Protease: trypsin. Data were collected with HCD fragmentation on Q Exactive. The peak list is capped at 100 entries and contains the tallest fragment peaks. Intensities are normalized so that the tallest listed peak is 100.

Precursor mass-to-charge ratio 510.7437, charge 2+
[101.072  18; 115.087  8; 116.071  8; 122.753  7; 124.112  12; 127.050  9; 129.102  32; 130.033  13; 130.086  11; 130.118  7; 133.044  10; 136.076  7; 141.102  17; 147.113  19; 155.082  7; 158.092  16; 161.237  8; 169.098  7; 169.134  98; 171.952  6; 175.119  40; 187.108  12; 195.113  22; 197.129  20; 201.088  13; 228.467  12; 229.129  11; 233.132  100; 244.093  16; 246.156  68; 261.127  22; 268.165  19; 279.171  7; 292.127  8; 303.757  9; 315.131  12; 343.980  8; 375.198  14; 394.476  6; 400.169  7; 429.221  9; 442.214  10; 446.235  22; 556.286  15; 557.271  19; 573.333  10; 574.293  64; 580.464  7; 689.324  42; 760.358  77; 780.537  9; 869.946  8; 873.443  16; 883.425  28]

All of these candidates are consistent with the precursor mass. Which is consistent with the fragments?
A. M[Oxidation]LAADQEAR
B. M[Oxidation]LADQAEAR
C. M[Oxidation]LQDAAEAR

Option B.

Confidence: almost certain, 99%
Assignments: imm. Q at 101.072, y1-NH3 at 158.092, y1 at 175.119, b2-CH4SO at 197.129, internal AE at 201.088, y2-NH3 at 229.129, a2 at 233.132, internal DQ at 244.093, y2 at 246.156, b2 at 261.127, b3-CH4SO at 268.165, internal ADQ at 315.131, y3 at 375.198, y4 at 446.235, y5-H2O at 556.286, y5-NH3 at 557.271, y5 at 574.293, y6 at 689.324, y7 at 760.358, y8 at 873.443